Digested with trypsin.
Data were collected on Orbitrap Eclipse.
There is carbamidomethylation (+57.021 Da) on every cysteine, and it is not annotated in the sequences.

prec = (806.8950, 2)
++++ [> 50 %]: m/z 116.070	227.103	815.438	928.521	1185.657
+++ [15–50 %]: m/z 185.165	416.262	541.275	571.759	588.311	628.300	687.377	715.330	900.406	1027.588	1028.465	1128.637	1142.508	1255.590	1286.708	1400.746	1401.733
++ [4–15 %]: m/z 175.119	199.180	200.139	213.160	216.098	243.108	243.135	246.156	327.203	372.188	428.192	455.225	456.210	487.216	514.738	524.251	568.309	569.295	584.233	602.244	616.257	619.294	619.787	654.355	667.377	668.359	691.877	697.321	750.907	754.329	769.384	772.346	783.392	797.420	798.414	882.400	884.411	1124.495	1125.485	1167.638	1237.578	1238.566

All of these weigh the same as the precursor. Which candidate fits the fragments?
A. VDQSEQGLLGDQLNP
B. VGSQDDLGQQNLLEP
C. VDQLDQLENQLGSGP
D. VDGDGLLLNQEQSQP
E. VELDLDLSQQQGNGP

VGSQDDLGQQNLLEP (B). Ion matches (b and y): 1 for A, 10 for B, 1 for C, 1 for D and 2 for E.

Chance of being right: 0.99
What each peak is: 116.070 [y1]; 372.188 [b4]; 487.216 [b5]; 602.244 [b6]; 715.330 [b7]; 772.346 [b8]; 900.406 [b9]; 1028.465 [b10]; 1142.508 [b11]; 1255.590 [b12]; 227.103 [y2-18]; 584.233 [b6-18]; 697.321 [b7-18]; 754.329 [b8-18]; 882.400 [b9-18]; 1124.495 [b11-18]; 1125.485 [b11-17]; 1237.578 [b12-18]; 1238.566 [b12-17]; 428.192 [internal GQQN]